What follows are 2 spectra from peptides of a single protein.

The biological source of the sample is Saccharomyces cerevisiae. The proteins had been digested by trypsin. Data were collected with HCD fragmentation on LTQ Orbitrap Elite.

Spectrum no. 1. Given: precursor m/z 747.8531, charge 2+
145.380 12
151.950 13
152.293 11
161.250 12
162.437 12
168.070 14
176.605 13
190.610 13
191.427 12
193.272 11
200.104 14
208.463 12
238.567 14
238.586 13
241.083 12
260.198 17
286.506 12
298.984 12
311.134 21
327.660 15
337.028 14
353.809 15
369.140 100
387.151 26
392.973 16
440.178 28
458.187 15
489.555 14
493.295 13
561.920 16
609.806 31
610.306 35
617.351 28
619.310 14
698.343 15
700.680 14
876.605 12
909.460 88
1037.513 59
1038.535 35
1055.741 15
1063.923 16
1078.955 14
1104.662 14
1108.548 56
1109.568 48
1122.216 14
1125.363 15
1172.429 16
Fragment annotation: y2 +LK at 260.198; y4 +EK(+100.02) at 617.351; y6 +YE at 909.460; y7 +Q at 1037.513; y8 +A at 1108.548; b3 +EEQ at 387.151; b4 +A at 458.187; y9-H2O²⁺ at 609.806; y9-NH3²⁺ at 610.306; b2-H2O at 241.083; b3-H2O at 369.140; b4-H2O at 440.178; internal QA at 200.104
Candidate: EEQAQYEEK(+100.02)LK
Match confidence: 90%
Not ruled out: EEQAQYEEKLK(+100.02) (10%)
Positional isomers that this scan does not fully resolve.

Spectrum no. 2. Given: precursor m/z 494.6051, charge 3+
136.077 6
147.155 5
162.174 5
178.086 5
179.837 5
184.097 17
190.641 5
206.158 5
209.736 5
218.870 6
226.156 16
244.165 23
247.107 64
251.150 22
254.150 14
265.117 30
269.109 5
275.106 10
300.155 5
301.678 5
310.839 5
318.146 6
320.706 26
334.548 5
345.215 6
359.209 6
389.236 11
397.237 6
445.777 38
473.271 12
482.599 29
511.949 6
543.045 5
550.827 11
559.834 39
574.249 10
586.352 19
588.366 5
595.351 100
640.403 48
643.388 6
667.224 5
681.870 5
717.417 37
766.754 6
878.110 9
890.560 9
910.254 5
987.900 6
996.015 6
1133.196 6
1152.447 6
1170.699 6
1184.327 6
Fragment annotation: y2 +PK at 244.165; y3 +T at 345.215; y6 +PVV at 640.403; y6²⁺ at 320.706; y7²⁺ +H at 389.236; y8 +L at 890.560; y8²⁺ at 445.777; y9²⁺ +K(+100.02) at 559.834; y10²⁺ +A at 595.351; y10³⁺ at 397.237; y2-H2O at 226.156; y9-H2O²⁺ at 550.827; y10-H2O²⁺ at 586.352; b2-H2O at 275.106; b4-H2O at 574.249; a2 at 265.117; internal LH at 251.150; internal AK(+100.02) at 300.155; imm. Y at 136.077
Candidate: EYAK(+100.02)LHPVVTPK
Match confidence: 99%

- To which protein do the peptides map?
  ATP synthase subunit e, mitochondrial (TIM11, P81449).

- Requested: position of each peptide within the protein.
  EEQAQYEEKLK (34-44), EYAKLHPVVTPK (52-63).

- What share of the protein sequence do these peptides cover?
  Coverage by residue: 23 of 96 (24%).